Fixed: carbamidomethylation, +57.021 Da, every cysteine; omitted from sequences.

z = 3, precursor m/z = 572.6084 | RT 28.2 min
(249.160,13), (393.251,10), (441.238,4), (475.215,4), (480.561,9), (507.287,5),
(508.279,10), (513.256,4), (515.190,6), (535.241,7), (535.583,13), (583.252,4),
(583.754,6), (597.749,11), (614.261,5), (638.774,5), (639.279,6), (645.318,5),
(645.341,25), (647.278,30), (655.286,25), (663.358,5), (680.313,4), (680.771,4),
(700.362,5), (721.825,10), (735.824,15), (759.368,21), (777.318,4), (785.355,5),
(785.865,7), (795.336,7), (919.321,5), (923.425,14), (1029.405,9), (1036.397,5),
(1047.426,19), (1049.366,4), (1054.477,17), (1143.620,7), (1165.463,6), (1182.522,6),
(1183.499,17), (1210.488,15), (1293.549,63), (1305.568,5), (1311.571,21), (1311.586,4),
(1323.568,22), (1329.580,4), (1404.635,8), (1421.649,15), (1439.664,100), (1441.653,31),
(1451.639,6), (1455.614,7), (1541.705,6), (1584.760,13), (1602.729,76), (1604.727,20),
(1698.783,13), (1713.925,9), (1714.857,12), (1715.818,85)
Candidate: LYKQEMYDHN(deam)FVK - high
PTMs: deamidation on N10
Mass error: +0.5 ppm
Backbone bonds with an ion: 11 of 12
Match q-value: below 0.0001
Source protein: RHS repeat protein (D1632_15390, A0A3M7L862)
Residues the ladder does not order: Y7-D8
Ions assigned:
- 249.160: a2
- 393.251: y3
- 480.561: y11+++
- 508.279: y4
- 515.190: int DHN(deam)F
- 583.252: y9-H2O++
- 583.754: y9-NH3++
- 645.318: b5-NH3
- 645.341: y5
- 647.278: y10-H2O++
- 735.824: b11++
- 785.355: b12++
- 923.425: y7
- 1054.477: y8
- 1183.499: y9
- 1293.549: y10-H2O
- 1305.568: b10-H2O
- 1311.571: y10
- 1323.568: b10
- 1421.649: y11-H2O
- 1439.664: y11
- 1602.729: y12
- 1715.818: precursor

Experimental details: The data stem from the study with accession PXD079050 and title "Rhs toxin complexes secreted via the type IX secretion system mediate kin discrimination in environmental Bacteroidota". The material is from Chryseobacterium nematophagum. Conditions of this sample: material: culture supernatant (secreted proteins); genotype: wild type; time: overnight culture; extract: TCA precipitation. The enzyme used for digestion was trypsin. Analysis was carried out on timsTOF HT.